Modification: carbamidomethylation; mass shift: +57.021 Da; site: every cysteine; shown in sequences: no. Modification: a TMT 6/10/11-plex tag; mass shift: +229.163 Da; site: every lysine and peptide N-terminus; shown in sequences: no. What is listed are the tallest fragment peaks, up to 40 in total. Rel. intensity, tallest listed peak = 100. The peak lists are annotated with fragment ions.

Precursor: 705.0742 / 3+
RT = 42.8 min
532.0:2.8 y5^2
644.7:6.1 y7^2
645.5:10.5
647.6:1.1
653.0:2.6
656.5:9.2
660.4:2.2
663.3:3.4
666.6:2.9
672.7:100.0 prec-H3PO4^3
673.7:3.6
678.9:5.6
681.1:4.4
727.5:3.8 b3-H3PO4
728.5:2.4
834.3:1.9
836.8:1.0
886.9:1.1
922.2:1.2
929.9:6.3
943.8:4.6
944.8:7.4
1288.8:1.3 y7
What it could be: {"AKS[+79.9663]PEKEEAK": "99%"}
Mods: phosphorylation on S3; Molecular formula: C79[13C]16H162N17[15N]4O29P; Calculated mass: 2112.2003 Da; Explained intensity: 61%; Bonds covered: 2 of 9; Protein: Neurofilament heavy polypeptide (Nefh, P19246); Protein positions: 865-874; Protein's organism: Mus musculus; Observed mass: 2112.201 Da; Order taken from the database: A1-S3, P4-E5, K6-K10

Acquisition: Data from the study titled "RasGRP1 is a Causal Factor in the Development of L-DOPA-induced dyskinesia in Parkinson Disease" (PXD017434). The biological source of the sample is Mus musculus. Recorded for this sample: material: striatum; treatment: L-DOPA; extract: phosphopeptide enrichment (Fe-NTA). The protein sample was treated with trypsin for digestion. These are CID spectra acquired on Orbitrap Fusion. Fragment masses are of low resolution, good to about 0.5 m/z.